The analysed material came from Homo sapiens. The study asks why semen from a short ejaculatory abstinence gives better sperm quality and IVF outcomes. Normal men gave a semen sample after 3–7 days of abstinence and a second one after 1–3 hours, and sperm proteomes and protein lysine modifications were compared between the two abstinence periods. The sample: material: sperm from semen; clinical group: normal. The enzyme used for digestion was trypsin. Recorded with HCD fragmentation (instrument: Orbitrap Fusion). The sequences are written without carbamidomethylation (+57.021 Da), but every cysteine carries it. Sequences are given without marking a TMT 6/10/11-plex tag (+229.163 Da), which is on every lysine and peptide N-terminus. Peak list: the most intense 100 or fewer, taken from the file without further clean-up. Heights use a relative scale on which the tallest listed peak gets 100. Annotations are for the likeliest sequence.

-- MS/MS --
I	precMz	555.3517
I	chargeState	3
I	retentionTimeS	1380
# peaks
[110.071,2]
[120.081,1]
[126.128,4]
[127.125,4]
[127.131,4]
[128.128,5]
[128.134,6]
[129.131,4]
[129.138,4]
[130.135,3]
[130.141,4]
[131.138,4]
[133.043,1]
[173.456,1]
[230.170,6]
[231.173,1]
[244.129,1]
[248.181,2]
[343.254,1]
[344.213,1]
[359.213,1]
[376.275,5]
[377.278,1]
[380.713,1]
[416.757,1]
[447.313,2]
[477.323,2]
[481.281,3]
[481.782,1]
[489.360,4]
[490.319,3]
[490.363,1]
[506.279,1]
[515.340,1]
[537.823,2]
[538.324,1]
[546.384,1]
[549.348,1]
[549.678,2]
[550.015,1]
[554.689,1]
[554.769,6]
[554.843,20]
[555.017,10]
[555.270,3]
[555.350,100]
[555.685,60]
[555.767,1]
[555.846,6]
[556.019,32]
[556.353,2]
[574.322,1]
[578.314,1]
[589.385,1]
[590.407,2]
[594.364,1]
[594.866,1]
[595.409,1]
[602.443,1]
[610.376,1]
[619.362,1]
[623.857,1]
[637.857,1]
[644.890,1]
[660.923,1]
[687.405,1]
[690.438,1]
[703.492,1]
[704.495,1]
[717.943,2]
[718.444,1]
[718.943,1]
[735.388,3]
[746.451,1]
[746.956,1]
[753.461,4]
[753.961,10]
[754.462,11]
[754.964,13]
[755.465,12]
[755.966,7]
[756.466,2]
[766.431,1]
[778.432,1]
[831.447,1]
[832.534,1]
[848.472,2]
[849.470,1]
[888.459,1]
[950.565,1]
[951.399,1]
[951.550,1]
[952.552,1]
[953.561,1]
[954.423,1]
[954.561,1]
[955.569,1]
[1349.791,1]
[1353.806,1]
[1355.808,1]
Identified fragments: 376.275 [y1 +K], 477.323 [y2 +T], 590.407 [y3 +L], 703.492 [y4 +I], 832.534 [y5 +E], 660.923 [y7^2 +MK], 344.213 [b1 +N], 416.757 [b3^2 +MK], 481.281 [b4^2 +E], 537.823 [b5^2 +I], 594.364 [b6^2 +L], 644.890 [b7^2 +T], 549.348 [prec-18^3], 549.678 [prec-17^3], 555.350 [prec^3], 230.170 [tag ion], 126.128 [reporter ion], 127.125 [reporter ion], 127.131 [reporter ion], 128.128 [reporter ion], 128.134 [reporter ion], 129.131 [reporter ion], 129.138 [reporter ion], 130.135 [reporter ion], 130.141 [reporter ion], 131.138 [reporter ion], 231.173 [tag ion iso1], 377.278 [y1 iso1], 481.782 [b4^2 iso1], 538.324 [b5^2 iso1], 550.015 [prec-17^3 iso1], 555.685 [prec^3 iso1], 556.019 [prec^3 iso2], 556.353 [prec^3 iso3], 594.866 [b6^2 iso1], 704.495 [y4 iso1]
First choice: NMKEILTK (prob. 99%)
PTMs: only the fixed ones; Chemical formula: C66[13C]12H137N14[15N]3O19S; Calculated mass: 1663.0311 Da; Error: +1.3 ppm; Bond coverage: 6 of 7; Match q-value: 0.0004; Protein match: Leucine zipper transcription factor-like protein 1 (LZTFL1, Q9NQ48); Residues the ladder does not order: M2-K3
Probable second peptide in the scan: FQTEIQTVNK (3+, m/z 555.99): 490.319 [y2], 589.385 [y3], 690.438 [y4], 735.388 [b4], 848.472 [b5]